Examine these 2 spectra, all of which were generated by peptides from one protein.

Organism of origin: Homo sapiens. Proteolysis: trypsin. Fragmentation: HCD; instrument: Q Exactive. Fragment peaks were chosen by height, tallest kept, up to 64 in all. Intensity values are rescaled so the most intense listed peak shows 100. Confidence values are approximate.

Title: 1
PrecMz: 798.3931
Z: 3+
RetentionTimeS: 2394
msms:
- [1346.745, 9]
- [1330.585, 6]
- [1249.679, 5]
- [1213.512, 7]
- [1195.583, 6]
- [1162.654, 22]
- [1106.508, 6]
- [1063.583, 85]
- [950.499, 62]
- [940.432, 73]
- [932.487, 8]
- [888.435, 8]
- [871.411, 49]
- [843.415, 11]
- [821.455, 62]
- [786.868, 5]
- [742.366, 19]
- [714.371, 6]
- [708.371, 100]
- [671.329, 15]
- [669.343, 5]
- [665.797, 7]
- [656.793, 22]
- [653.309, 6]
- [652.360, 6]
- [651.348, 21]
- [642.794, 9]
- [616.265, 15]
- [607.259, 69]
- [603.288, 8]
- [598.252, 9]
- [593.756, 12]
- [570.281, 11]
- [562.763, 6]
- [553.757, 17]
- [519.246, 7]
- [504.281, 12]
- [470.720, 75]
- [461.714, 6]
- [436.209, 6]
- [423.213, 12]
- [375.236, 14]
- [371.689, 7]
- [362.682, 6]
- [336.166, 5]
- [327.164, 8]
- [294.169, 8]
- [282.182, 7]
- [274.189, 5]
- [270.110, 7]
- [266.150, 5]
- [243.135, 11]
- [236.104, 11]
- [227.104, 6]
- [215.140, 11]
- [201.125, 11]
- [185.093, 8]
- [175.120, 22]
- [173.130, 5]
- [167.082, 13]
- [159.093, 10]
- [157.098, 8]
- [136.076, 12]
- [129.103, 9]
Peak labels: y1 +R 175.12, y2 +V 274.19, y3 +T 375.24, y4 +E 504.28, y5 +F 651.35, y6 +G 708.37, y7 +L 821.46, y8 +E 950.50, y9 +L 1063.58, y10 +V 1162.65, y11 +S 1249.68, b2 +RH 294.17, b3 +E 423.21, b4 +F 570.28, b5 +T 671.33, b5(2+) 336.17, b6 +A 742.37, b6(2+) 371.69, b7 +E 871.41, b7(2+) 436.21, b10(2+) +C[Carbamidomethyl]P[Oxidation]S 616.27, b11 +V 1330.59, b11(2+) 665.80, b13(2+) +LE 786.87, y8-H2O 932.49, b5-H2O(2+) 327.16, b6-H2O(2+) 362.68, b10-H2O 1213.51, b10-H2O(2+) 607.26, b11-H2O(2+) 656.79, a6 714.37, a7 843.42, int(TV-CO) 173.13, int(TV) 201.13, int(LE-CO) 215.14, int(LE) 243.14
Candidate: RHEFTAEC[Carbamidomethyl]P[Oxidation]SVLELGFETVR
Estimated probability: 90%
Competing matches: none

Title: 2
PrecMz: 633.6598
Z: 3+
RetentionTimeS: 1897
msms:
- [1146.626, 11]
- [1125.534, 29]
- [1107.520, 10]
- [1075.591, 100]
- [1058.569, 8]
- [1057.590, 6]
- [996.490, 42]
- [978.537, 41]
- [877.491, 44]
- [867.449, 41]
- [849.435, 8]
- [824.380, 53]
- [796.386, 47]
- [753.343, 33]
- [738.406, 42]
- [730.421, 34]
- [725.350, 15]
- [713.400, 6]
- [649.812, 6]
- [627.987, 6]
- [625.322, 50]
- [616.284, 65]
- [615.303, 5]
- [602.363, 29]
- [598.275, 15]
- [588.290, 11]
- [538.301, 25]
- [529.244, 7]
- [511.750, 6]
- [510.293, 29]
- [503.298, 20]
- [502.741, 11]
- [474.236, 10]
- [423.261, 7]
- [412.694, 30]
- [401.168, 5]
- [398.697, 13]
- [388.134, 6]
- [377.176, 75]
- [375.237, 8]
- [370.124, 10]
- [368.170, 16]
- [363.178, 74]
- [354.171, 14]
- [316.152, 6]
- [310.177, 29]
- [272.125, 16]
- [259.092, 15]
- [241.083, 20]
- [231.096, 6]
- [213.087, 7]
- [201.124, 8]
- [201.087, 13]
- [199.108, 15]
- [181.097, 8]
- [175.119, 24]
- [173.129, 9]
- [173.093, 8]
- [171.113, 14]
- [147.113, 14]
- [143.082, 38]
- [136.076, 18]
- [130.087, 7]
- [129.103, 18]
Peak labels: y1 +R 175.12, y3 +SI 375.24, y4 +Q 503.30, y5 +V 602.36, y6 +Q 730.42, y7 +F 877.49, y8 +T 978.54, y9 +P 1075.59, y9(2+) 538.30, y10 +A 1146.63, b5 616.28, b6 +H 753.34, b6(2+) 377.18, b7 +A 824.38, b7(2+) 412.69, y6-NH3 713.40, y9-H2O 1057.59, y9-NH3 1058.57, b5-H2O 598.28, b6-H2O(2+) 368.17, b9-H2O(2+) 502.74, a5 588.29, a6 725.35, a7 796.39, parent-NH3(3+) 627.99, int(PT-CO) 171.11, int(SI-CO) 173.13, int(PT-H2O) 181.10, int(PT) 199.11, int(SI) 201.12, int(PTFQ) 474.24
Candidate: REWGSHAPTFQVQSIR
Estimated probability: 99%
Competing matches: none

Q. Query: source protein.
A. Beta-crystallin A4 (CRYBA4, P53673).

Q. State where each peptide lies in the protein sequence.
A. RHEFTAECPSVLELGFETVR (26-45), REWGSHAPTFQVQSIR (177-192).

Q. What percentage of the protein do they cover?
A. They cover 18% of the protein, 36 of its 196 residues.